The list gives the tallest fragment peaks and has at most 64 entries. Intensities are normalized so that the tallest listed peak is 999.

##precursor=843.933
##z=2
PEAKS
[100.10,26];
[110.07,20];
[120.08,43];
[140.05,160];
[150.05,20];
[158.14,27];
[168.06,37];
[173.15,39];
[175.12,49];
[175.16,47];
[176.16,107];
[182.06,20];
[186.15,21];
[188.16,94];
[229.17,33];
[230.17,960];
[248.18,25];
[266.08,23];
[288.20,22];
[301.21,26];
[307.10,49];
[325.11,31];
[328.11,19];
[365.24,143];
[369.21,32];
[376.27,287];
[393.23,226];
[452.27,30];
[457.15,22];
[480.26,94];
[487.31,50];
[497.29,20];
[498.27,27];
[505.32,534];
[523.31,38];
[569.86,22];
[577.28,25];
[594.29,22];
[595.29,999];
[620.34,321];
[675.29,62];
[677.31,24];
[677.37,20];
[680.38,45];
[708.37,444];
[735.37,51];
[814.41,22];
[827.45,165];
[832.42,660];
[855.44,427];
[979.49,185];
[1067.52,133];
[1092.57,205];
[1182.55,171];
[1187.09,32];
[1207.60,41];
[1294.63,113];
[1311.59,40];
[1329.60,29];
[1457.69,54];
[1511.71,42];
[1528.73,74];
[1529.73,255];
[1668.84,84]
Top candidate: (+229.16)-YSDLFPDDEK(+229.16)
Match probability: 99%
Elemental formula: C71[13C]8H117N13[15N]2O25; Monoisotopic mass: 1685.8554 Da; Intensity explained: 79%; Cleavages seen: 9 of 9; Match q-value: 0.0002; Observed mass: 1685.851 Da; Residues the ladder does not order: none
Fragment ions: y1 = 376.27; y2 = 505.32; y3 = 620.34; y4 = 735.37; y5 = 832.42; y6 = 979.49; y7 = 1092.57; y8 = 1207.60; y9 = 1294.63; b1 = 393.23; b2 = 480.26; b3 = 595.29; b4 = 708.37; b5 = 855.44; b7 = 1067.52; b8 = 1182.55; b9 = 1311.59; y2-18 = 487.31; y5-18 = 814.41; b3-18 = 577.28; a1 = 365.24; a2 = 452.27; a4 = 680.38; a5 = 827.45; internal PDD = 328.11; internal PDDE = 457.15; immonium F = 120.08; cleaved tag = 230.17

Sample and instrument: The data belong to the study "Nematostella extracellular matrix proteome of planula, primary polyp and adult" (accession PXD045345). The sample derives from Nematostella vectensis. Recorded for this sample: material: decellularized mesoglea (extracellular matrix). The peptides result from digestion with trypsin. Data acquired on Q Exactive.